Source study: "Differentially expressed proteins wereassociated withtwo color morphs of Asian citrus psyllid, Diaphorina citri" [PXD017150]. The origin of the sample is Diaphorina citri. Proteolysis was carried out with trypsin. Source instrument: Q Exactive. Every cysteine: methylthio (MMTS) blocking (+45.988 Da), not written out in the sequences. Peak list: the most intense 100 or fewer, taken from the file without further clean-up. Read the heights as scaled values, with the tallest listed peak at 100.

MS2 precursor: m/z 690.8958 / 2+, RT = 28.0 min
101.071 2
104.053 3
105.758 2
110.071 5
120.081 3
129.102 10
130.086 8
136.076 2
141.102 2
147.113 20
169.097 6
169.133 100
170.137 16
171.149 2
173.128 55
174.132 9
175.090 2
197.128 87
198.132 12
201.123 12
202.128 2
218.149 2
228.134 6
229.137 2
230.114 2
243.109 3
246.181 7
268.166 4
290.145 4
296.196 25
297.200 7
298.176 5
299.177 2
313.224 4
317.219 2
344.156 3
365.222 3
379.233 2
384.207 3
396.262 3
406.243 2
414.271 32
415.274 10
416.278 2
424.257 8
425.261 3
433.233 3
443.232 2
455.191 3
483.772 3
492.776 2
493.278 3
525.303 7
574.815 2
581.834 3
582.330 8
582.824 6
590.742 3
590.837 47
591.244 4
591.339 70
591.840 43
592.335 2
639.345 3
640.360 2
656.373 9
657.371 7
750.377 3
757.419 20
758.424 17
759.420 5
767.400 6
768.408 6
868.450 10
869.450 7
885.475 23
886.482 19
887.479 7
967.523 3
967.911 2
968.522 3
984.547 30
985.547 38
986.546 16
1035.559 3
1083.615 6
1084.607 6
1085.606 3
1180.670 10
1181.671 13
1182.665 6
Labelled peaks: 147.113 y1 +K, 246.181 y2 +V, 317.219 y3 +A, 414.271 y4 +P, 656.373 y6 +NQ, 757.419 y7 +T, 885.475 y8 +Q, 984.547 y9 +V, 492.776 y9(2+), 1083.615 y10 +V, 1180.670 y11 +P, 590.837 y11(2+), 201.123 b2 +SI, 298.176 b3 +P, 967.523 b9, 129.102 y1-18, 130.086 y1-17, 396.262 y4-18, 525.303 y5-17, 639.345 y6-17, 868.450 y8-17, 483.772 y9-18(2+), 581.834 y11-18(2+), 582.330 y11-17(2+), 379.233 b4-18, 173.128 a2, 141.102 int PA-28, 169.097 int PA, 169.133 int PV-28, 197.128 int PV, 228.134 int VQ, 230.114 int QT, 243.109 int NQ, 268.166 int PAV, 296.196 int PVV, 344.156 int QTN, 424.257 int PVVQ, 101.071 immonium Q, 170.137 int PV-28 M+1, 174.132 a2 M+1, 198.132 int PV M+1, 202.128 b2 M+1, 229.137 int VQ M+1, 297.200 int PVV M+1, 299.177 b3 M+1, 415.274 y4 M+1, 416.278 y4 M+2, 425.261 int PVVQ M+1, 493.278 y9(2+) M+1, 657.371 y6 M+1, 758.424 y7 M+1, 759.420 y7 M+2, 869.450 y8-17 M+1, 886.482 y8 M+1, 887.479 y8 M+2, 968.522 b9 M+1, 1181.671 y11 M+1, 1182.665 y11 M+2
Call: SIPVVQTNQPAVK
Probability correct: 0.99
Theoretical neutral mass: 1379.7773 Da
Error: -0.2 ppm
Intensity explained: 74%
Bond coverage: 10 of 12
Order taken from the database: S1-I2, N8-Q9